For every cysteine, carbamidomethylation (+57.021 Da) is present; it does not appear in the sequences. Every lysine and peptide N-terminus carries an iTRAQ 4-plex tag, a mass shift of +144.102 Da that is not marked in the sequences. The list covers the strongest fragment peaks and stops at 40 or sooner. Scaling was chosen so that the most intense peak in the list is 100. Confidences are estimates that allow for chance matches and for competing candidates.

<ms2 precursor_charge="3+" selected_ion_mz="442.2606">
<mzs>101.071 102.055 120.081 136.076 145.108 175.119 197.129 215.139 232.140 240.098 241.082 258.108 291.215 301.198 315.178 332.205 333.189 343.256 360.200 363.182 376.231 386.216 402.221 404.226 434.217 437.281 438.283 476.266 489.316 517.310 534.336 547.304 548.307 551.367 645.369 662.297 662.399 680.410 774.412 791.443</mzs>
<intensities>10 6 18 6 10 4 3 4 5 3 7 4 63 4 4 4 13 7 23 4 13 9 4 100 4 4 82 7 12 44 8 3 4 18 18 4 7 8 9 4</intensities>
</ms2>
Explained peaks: 101.071 Q immonium, 102.055 E immonium, 120.081 F immonium, 145.108 whole tag, 232.140 b1, 240.098 QE-H2O internal, 258.108 QE internal, 291.215 y1, 315.178 b2-H2O, 333.189 b2, 376.231 a3, 386.216 b3-H2O, 404.226 b3, 438.283 y2, 489.316 a4, 517.310 b4, 534.336 y3-NH3, 551.367 y3, 645.369 b5, 662.399 y4-H2O, 680.410 y4, 774.412 b6, 791.443 y5-NH3
First choice: STAIQELFK, 0.99
Mass error: -3.2 ppm
Explained intensity: 83%
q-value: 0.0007

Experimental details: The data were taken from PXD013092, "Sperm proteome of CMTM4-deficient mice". Sample organism: Mus musculus. Recorded for this sample: material: sperm; itraq mix: Cmtm4 knockout and wild type. The sample was digested using trypsin. The spectra were recorded on Q Exactive.